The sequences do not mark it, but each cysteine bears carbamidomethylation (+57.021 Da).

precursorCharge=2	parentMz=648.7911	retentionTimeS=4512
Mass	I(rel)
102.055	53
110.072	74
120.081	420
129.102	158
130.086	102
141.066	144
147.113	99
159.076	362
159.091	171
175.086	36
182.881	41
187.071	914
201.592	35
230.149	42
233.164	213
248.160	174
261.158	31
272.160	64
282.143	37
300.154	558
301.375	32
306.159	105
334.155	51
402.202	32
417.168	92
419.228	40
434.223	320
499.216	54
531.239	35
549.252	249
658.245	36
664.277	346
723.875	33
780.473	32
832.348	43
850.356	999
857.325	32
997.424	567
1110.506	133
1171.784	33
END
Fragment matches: y7 at 850.36, b2 at 187.07, y8 at 997.42, b3 at 300.15, Imm-F at 120.08, a2 at 159.08, y6 at 664.28, y4 at 434.22, y5 at 549.25, int(LF-CO) at 233.16, y2 at 248.16, Imm-W at 159.09, y1-H2O at 129.10, y9 at 1110.51, int(FW-CO) at 306.16, y1-NH3 at 130.09, y1 at 147.11, y7-NH3++ at 417.17, a3 at 272.16, y8++ at 499.22, Imm-E at 102.06, int(FW) at 334.16, y7-H2O at 832.35, y2-H2O at 230.15, b3-H2O at 282.14, y5-H2O at 531.24, int(LF) at 261.16
Call: GELFWDDGETK, high, 99%
Mods: none
Theoretical neutral mass: 1295.5670 Da
Precursor mass error: +0.5 ppm
Explained intensity: 91%
Bond coverage: 8 of 10
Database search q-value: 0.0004
Protein: Maltase-glucoamylase (MGAM, A0A3Q2LDB5)
Neutral mass: 1295.568 Da
Residues whose order the peaks leave open: G1-E2, G8-E9

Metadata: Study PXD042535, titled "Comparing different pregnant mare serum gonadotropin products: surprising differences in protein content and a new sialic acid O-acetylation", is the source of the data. Origin (species): Equus caballus. The study compares the protein composition and the site-specific N-glycosylation of four commercial pregnant mare serum gonadotropin (equine chorionic gonadotropin) products by proteomics. Each product is one run, analysed for protein identification and glycopeptides. Sample conditions: material: pregnant mare serum gonadotropin product; product: company D. Proteolytic enzyme: trypsin. Data acquired on Q Exactive.